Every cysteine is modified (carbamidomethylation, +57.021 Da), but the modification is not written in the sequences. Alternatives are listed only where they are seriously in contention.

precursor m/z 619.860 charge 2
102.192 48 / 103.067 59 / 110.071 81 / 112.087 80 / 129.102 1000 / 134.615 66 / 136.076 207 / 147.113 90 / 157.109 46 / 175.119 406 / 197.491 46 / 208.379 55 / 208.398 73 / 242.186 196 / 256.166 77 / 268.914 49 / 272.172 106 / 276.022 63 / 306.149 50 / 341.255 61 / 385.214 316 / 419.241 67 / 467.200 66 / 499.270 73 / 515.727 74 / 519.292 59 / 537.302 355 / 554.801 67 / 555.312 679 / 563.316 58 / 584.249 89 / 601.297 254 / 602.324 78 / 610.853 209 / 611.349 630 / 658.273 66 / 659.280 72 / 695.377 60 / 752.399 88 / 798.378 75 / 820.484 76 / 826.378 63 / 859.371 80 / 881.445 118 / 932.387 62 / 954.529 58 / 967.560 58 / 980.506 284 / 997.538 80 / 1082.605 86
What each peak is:
175.12,y1 +R
272.17,y2 +P
419.24,y3 +F
385.21,y6(2+) +GHR
997.54,y8 +VE
499.27,y8(2+)
563.32,y9(2+) +K
242.19,b2 +LK
341.26,b3 +V
820.48,b7
967.56,b8 +F
157.11,y1-18
695.38,y5-17
752.40,y6-17
881.45,y7-17
980.51,y8-17
554.80,y9-17(2+)
610.85,parent-18(2+)
611.35,parent-17(2+)
110.07,Imm-H
112.09,Imm-R-17
Peptide matches: {"LKVEGHRFPR": 0.99}
Monoisotopic mass: 1237.7044 Da; Share of listed intensity explained: 44%; Backbone bonds with an ion: 7 of 9; From protein: Aminoacylase-1 (ACY1, Q03154); Position in protein: 128-137; Neutral mass: 1237.705 Da

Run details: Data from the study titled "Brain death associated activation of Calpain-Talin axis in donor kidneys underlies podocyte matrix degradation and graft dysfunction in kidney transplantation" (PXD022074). The material is from Homo sapiens. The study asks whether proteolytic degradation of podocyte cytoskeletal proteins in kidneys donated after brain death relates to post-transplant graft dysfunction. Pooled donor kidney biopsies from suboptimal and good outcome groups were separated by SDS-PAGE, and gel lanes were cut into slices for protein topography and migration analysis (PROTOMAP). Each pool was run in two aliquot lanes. The sample: run type: fraction series; material: kidney cortex biopsy, pooled; fraction: gel slice 14. Proteins were cut into peptides with trypsin. Instrument: Q Exactive HF.